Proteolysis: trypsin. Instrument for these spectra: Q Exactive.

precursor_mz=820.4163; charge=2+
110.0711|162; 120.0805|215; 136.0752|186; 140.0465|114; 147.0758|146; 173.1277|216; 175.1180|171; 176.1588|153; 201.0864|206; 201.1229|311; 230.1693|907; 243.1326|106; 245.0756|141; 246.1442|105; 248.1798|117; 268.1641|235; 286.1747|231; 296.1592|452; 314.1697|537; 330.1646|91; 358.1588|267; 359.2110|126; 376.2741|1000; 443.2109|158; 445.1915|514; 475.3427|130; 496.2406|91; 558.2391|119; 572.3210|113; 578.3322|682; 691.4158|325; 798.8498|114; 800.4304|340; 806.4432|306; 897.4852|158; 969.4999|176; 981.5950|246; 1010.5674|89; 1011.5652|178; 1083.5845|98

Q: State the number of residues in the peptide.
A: 12 residues.

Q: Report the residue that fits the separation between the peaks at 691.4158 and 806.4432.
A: Observed 115.0274, residue mass 115.0269, matched to aspartate (D).

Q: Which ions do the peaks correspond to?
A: y1 +K[TMT6plex] at 376.2741; y3 +SD at 578.3322; y4 +I at 691.4158; y5 +D at 806.4432; y6 +Y at 969.4999; b2 +[Acetyl]-AS at 201.0864; b3 +L at 314.1697; b4 +E at 443.2109; b5 +D at 558.2391; b3-H2O at 296.1592; a3 at 286.1747; internal SL-CO at 173.1277; internal SL at 201.1229; internal LE at 243.1326; internal ED at 245.0756; internal SLE at 330.1646; internal LED at 358.1588; internal SLED at 445.1915; immonium Y at 136.0752; whole tag at 230.1693

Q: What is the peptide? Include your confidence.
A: [Acetyl]-ASLEDLYDISDK[TMT6plex] - confident, 99%

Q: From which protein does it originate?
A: Peptidase M20 domain-containing protein 2 (NEMVEDRAFT_v1g227851, A7RFH7), residues 2 to 13.